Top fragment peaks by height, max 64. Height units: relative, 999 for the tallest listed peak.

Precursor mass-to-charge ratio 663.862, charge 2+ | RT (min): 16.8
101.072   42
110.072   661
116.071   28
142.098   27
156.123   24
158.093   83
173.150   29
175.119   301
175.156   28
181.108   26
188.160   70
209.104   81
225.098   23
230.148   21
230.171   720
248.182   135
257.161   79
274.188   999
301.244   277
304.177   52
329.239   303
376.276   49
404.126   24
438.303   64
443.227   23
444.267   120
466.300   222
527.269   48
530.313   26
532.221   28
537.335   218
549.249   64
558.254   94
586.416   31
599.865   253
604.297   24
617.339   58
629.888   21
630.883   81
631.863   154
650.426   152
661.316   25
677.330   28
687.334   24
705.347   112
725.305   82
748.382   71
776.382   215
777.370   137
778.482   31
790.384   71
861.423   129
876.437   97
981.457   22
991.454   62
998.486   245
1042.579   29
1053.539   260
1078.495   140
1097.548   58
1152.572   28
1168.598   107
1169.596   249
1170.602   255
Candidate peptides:
  (+229.16)-VHAIQC(+57.02)DVR 99%
Modified residues: a TMT 6/10/11-plex tag on the N-terminus and carbamidomethylation on C6 | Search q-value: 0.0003 | From protein: 2,4-dienoyl-CoA reductase [(3E)-enoyl-CoA-producing], mitochondrial (DECR1, Q16698) | Protein's organism: Homo sapiens | Observed mass: 1325.709 Da | Residues the ladder does not order: C6-D7
Peak assignments:
101.072  imm. Q
110.072  imm. H
158.093  y1-NH3
175.119  y1
181.108  internal-HA-CO
209.104  internal-HA
230.171  cleaved tag
257.161  y2-NH3
274.188  y2
301.244  a1
329.239  b1
404.126  internal-QC(+57.02)D
438.303  a2
466.300  b2
527.269  b7++
532.221  y4-NH3
537.335  b3
549.249  y4
650.426  b4
778.482  b5
790.384  y6
861.423  y7
981.457  y8-NH3
998.486  y8
1053.539  b7

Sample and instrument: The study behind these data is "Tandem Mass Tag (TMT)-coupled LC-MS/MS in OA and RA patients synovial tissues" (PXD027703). The sample was taken from Homo sapiens. The protein sample was treated with trypsin for digestion. These are HCD spectra acquired on Q Exactive.